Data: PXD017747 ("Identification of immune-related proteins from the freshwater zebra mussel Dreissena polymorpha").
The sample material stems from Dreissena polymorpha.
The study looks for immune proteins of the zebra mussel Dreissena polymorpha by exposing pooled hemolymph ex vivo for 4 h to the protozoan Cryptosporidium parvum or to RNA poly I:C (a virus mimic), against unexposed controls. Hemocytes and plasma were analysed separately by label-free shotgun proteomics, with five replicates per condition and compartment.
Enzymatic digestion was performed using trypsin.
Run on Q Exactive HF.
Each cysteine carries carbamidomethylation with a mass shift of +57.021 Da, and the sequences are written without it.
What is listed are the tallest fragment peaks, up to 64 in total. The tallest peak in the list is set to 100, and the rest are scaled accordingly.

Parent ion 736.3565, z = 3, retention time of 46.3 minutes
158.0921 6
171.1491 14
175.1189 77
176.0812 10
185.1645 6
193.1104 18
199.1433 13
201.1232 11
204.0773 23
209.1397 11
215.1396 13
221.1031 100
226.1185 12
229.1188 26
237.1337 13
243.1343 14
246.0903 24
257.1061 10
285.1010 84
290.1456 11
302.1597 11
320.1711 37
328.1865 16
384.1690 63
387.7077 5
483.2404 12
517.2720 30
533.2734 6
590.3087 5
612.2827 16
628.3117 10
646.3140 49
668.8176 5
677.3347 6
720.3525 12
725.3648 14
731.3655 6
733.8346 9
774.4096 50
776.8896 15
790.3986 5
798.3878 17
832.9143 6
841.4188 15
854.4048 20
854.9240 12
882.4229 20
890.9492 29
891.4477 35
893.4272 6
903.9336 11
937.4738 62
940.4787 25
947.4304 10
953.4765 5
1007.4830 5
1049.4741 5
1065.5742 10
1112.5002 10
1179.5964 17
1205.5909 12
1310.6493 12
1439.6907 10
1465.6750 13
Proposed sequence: unidentified